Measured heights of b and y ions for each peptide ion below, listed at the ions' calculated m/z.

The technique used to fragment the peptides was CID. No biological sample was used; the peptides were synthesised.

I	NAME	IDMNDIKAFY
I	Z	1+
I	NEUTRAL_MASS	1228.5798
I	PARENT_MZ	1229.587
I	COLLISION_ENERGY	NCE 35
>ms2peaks
1048.51 <100> b(9);
901.44 <70> b(8);
1001.48 <31> y(8);
528.28 <25> y(4);
589.23 <20> b(5);
702.31 <20> b(6);
641.37 <12> y(5);
830.41 <9> b(7);
474.20 <4> b(4);
756.39 <3> y(6);
870.44 <3> y(7);
1116.50 <1> y(9)
END

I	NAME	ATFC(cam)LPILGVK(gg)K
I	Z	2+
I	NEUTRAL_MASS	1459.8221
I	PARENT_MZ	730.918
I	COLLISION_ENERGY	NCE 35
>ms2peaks
868.56 <100> y(7);
644.88 <34> y(10)²⁺;
545.34 <27> y(4);
981.65 <19> y(8);
593.28 <15> b(5);
658.42 <14> y(5);
389.25 <12> y(2);
690.33 <12> b(6);
916.50 <10> b(8);
695.40 <7> y(11)²⁺;
1141.68 <7> y(9);
1072.59 <6> b(10);
480.19 <5> b(4);
571.34 <5> y(9)²⁺;
803.41 <5> b(7);
1314.72 <5> b(11);
488.32 <4> y(3);
771.51 <4> y(6);
657.87 <3> b(11)²⁺;
320.16 <2> b(3);
434.78 <2> y(7)²⁺;
973.52 <2> b(9);
1288.74 <1> y(10)
END

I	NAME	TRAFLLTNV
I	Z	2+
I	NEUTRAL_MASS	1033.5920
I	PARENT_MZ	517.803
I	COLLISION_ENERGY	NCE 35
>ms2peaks
702.43 <100> b(6);
459.26 <72> b(8)²⁺;
803.48 <50> b(7);
333.18 <44> y(3);
589.35 <36> b(5);
446.26 <31> y(4);
232.13 <19> y(2);
476.26 <12> b(4);
917.52 <12> b(8);
559.34 <9> y(5);
402.24 <8> b(7)²⁺;
258.16 <5> b(2);
777.45 <5> y(7);
329.19 <4> b(3);
351.72 <4> b(6)²⁺;
467.28 <3> y(8)²⁺;
706.41 <2> y(6);
295.18 <1> b(5)²⁺
END

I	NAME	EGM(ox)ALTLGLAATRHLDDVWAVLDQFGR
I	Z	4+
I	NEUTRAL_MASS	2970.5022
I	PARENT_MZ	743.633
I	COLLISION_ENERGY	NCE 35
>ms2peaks
622.29 <100> y(5);
1119.07 <76> b(21)²⁺;
735.38 <58> y(6);
1069.54 <57> b(20)²⁺;
713.36 <32> b(20)³⁺;
507.27 <24> y(4);
834.45 <20> y(7);
379.21 <18> y(3);
940.98 <15> b(18)²⁺;
1120.58 <14> y(20)²⁺;
905.48 <13> y(8);
1034.02 <13> b(19)²⁺;
784.08 <12> b(22)³⁺;
865.11 <12> b(24)³⁺;
933.14 <11> b(26)³⁺;
822.42 <10> b(23)³⁺;
689.68 <9> b(19)³⁺;
818.77 <9> y(22)³⁺;
880.14 <9> y(24)³⁺;
913.97 <7> y(15)²⁺;
368.19 <6> y(6)²⁺;
417.73 <6> y(7)²⁺;
785.09 <6> y(21)³⁺;
891.45 <5> b(17)²⁺;
232.14 <4> y(2);
546.29 <4> y(9)²⁺;
948.16 <4> y(26)³⁺;
1175.61 <4> b(22)²⁺;
453.25 <3> y(8)²⁺;
732.36 <3> b(7);
973.50 <3> b(10);
594.63 <2> b(17)³⁺;
690.69 <2> y(18)³⁺;
719.88 <2> b(14)²⁺;
835.92 <2> y(14)²⁺;
856.46 <2> y(23)³⁺;
902.47 <2> b(9);
929.15 <2> y(25)³⁺;
964.49 <2> y(16)²⁺;
1000.01 <2> y(17)²⁺;
1035.53 <2> y(18)²⁺;
1091.56 <2> y(9);
1297.16 <2> b(24)²⁺;
627.66 <1> b(18)³⁺;
667.01 <1> y(17)³⁺;
776.42 <1> b(15)²⁺
END